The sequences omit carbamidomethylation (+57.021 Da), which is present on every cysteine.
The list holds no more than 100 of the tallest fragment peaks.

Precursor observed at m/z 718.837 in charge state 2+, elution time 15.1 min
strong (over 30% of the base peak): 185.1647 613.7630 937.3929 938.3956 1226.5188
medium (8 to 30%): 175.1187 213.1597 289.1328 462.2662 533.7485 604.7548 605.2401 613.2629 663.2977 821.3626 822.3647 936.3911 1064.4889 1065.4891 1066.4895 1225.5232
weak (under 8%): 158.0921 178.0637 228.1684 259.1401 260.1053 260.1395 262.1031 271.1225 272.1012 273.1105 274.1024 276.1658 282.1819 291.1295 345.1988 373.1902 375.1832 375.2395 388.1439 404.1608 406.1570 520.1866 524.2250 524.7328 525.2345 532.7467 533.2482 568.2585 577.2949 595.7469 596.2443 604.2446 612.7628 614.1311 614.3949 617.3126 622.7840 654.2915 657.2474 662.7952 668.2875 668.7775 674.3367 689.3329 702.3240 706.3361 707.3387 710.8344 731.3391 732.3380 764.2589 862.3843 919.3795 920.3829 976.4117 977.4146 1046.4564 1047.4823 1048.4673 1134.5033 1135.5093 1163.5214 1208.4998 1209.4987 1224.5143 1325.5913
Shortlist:
1) LVCKDDEDSVTR, probability 99%
Mods: only the fixed ones
Matched intensity: 25%
Protein: Beta-defensin (A0A3Q2H9R4)
Residues whose order the peaks leave open: L1-V2, S9-V10
Peak annotations: 158.0921 = y1-NH3; 175.1187 = y1; 185.1647 = a2; 213.1597 = b2; 259.1401 = y2-NH3; 276.1658 = y2; 345.1988 = a3; 373.1902 = b3; 404.1608 = int(CKD); 462.2662 = y4; 532.7467 = y9++; 577.2949 = y5; 604.2446 = y10-NH3++; 612.7628 = y10++; 706.3361 = y6; 731.3391 = b6; 821.3626 = y7; 936.3911 = y8; 1064.4889 = y9; 1224.5143 = y10

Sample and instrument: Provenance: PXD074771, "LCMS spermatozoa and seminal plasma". The biological source of the sample is Equus caballus. The sample: material: seminal plasma. Protein digestion was performed with trypsin. MS/MS on Q Exactive HF, fragmentation by HCD.